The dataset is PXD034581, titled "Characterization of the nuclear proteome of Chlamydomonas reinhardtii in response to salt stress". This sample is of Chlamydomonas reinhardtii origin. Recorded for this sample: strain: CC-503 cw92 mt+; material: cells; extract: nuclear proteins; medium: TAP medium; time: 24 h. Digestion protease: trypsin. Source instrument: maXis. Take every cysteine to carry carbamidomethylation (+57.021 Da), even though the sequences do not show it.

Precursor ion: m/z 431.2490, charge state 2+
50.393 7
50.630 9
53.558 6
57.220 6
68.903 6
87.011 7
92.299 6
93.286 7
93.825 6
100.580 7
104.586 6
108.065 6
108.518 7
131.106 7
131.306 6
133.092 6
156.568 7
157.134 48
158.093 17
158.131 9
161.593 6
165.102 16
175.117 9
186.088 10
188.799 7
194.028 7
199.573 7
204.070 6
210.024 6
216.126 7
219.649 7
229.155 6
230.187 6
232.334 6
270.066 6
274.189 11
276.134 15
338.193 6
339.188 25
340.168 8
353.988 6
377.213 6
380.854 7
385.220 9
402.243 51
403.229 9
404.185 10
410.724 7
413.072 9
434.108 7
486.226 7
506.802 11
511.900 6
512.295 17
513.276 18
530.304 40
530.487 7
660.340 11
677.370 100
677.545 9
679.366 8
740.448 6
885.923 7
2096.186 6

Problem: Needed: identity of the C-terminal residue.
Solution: Arginine, i.e. R.

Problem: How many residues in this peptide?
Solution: The peptide has 7 residues.

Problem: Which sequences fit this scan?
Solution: AIFQQVR (very high, 98%)

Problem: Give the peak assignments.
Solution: {"677.37": "y5", "402.24": "y3", "157.13": "a2", "530.30": "y4", "339.19": "y5^2", "513.28": "y4-NH3", "512.30": "y4-H2O", "158.09": "y1-NH3", "276.13": "internal FQ", "274.19": "y2", "660.34": "y5-NH3", "175.12": "y1", "385.22": "y3-NH3"}

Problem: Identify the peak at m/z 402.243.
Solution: Assignment for m/z 402.243: y3, i.e. the last 3 residues (QVR), charge 1+.